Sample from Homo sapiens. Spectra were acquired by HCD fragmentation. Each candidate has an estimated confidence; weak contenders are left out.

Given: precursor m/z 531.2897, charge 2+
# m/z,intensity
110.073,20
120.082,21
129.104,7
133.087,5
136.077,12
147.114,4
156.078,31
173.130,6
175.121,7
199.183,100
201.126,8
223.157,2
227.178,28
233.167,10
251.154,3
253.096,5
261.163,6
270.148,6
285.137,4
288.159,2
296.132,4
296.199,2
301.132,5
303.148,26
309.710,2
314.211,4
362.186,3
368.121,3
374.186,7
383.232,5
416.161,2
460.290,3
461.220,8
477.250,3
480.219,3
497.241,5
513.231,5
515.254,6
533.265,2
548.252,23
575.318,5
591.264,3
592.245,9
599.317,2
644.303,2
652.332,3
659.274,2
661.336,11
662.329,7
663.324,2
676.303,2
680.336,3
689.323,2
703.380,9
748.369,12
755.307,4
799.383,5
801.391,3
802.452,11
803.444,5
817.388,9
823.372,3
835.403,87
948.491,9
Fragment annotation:
y(1) +H: 156.078
y(2) +F: 303.148
y(3) +A: 374.186
y(4) +S: 461.220
y(5) +S: 548.252
y(6) +L: 661.336
y(7) +S: 748.369
y(8) +S: 835.403
y(9) +I: 948.491
b(2) +II: 227.178
b(3) +S: 314.211
y(2)-H2O: 285.137
y(8)-H2O: 817.388
b(3)-H2O: 296.199
b(4)-H2O: 383.232
a(2): 199.183
int. IS-CO: 173.130
int. IS: 201.126
int. ISS-H2O: 270.148
int. ISS: 288.159
immonium H: 110.073
immonium F: 120.082
Peptide call: IISSLSSAFH 0.99
Cleavages seen: 9 of 9 | Source protein: Mitotic checkpoint serine/threonine-protein kinase BUB1 (BUB1, O43683) | Location: 519-528 | Observed mass: 1060.565 Da | Order not fixed by the main ion series: none